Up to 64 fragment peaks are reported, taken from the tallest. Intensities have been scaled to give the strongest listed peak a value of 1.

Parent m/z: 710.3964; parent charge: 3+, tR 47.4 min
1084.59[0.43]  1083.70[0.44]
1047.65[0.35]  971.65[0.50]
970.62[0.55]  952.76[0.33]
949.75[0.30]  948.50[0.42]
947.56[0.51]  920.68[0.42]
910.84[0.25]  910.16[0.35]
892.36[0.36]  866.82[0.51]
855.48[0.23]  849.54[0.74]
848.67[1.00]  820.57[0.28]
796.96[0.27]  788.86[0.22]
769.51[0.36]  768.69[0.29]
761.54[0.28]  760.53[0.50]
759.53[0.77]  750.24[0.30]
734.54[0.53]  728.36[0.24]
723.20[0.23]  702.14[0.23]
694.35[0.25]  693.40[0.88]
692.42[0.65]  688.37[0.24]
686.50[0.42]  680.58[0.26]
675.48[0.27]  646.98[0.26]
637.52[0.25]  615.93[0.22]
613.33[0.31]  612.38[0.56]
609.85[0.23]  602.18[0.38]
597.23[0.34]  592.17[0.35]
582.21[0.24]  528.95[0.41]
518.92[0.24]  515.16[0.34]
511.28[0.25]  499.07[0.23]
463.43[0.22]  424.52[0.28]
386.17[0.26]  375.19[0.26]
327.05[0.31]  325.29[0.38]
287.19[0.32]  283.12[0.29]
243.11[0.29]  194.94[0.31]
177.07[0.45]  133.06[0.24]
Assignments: 734.54 y7; 947.56 y9; 637.52 y13 2+; 386.17 b3; 612.38 b5; 970.62 b9; 1083.70 b10; 592.17 b11 2+; 892.36 b17 2+; 759.53 b6 or y15 2+; 848.67 b16 2+ or y8
Call: NRDLIFPGGIVVNNVSSSIK (99%)
Mods: none; Formula: C94H157N27O29; Mass error: +1.6 ppm; Bonds covered: 8 of 19; Order not shown by the fragments: N1-D3, F6-P7, V12-N13, N14-S17, S18-K20

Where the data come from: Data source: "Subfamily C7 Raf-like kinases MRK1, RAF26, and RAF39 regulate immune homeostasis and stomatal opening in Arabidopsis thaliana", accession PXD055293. The sample was taken from Arabidopsis thaliana. The sample: extract: anti-GFP immunoprecipitation. Digest: trypsin. MS instrument: Orbitrap Fusion. Fragment masses are of low resolution, good to about 0.5 m/z.